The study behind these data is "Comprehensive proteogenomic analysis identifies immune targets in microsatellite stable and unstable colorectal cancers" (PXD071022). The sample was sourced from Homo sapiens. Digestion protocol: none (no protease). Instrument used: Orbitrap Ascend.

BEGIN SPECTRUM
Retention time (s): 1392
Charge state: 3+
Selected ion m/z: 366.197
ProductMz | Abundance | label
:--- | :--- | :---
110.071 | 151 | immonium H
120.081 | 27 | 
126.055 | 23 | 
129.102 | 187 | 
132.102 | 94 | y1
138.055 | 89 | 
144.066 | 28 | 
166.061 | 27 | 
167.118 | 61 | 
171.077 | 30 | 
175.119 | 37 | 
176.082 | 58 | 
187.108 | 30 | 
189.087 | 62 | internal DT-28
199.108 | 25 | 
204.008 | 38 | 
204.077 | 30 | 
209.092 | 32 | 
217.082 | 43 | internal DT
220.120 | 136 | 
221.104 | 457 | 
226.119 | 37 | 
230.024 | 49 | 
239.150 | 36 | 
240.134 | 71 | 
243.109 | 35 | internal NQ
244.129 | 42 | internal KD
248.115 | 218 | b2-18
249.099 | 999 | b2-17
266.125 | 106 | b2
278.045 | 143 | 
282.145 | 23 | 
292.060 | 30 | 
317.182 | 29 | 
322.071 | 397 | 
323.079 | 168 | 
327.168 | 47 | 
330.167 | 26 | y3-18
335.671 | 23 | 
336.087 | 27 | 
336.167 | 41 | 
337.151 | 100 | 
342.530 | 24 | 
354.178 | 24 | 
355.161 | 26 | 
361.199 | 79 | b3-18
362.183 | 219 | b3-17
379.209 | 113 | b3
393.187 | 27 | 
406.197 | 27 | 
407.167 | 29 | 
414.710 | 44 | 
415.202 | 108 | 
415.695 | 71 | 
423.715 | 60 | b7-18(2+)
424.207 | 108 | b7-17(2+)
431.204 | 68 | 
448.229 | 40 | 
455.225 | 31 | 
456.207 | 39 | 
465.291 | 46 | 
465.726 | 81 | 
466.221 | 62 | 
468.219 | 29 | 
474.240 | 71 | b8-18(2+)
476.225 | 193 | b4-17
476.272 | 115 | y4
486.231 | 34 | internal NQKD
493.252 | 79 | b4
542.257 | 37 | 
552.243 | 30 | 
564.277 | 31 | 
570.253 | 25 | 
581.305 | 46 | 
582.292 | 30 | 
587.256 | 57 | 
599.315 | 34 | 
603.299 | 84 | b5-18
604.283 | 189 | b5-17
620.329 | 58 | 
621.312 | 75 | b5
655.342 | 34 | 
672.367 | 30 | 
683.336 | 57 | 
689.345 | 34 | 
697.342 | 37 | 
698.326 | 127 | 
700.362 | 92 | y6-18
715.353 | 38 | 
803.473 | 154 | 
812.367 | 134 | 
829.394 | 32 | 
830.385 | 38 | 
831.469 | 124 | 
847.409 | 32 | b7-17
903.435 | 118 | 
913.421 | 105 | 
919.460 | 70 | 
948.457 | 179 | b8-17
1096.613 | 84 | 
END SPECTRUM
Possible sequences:
  QHLNQKDTL (prob. 99%)
Chemical formula: C46H77N15O16; Share of listed intensity explained: 42%; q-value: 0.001; Protein's organism: Homo sapiens; Stretches of unproven order: Q1-H2, K6-T8